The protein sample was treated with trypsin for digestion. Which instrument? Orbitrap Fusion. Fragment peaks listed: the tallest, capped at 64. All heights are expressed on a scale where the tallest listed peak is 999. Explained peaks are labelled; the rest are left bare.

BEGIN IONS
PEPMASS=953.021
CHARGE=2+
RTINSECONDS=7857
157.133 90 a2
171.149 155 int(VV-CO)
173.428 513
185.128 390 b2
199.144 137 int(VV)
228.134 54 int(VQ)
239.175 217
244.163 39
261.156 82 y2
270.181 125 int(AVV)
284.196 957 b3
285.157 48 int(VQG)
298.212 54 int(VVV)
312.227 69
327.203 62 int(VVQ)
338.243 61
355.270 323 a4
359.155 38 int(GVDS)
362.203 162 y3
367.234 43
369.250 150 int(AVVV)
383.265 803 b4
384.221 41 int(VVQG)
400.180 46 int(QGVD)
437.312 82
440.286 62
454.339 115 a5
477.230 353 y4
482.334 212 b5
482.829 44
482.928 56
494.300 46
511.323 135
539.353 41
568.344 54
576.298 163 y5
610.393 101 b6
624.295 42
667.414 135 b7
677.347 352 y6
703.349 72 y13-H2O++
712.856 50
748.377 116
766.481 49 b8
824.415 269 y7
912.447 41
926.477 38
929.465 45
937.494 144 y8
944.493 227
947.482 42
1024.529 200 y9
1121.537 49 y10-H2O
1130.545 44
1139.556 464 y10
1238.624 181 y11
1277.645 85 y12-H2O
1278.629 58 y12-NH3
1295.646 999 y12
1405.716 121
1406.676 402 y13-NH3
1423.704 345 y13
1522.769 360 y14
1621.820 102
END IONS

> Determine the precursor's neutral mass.
1904.027 Da. Working: subtract the proton mass 1.00728 from the m/z, then multiply by 2.

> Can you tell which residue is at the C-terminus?
It is lysine (K).

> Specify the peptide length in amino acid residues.
18 residues.

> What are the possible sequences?
LAVVVQGVDSLFTVDTNK
Assignment confidence: 0.99

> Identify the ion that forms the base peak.
What appears at m/z 1295.646 is y12, namely the last 12 residues (GVDSLFTVDTNK), charge 1+.

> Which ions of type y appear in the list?
y2, y3, y4, y5, y6, y7, y8, y9, y10, y11, y12, y13 and y14.

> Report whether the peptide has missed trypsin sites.
No site was missed.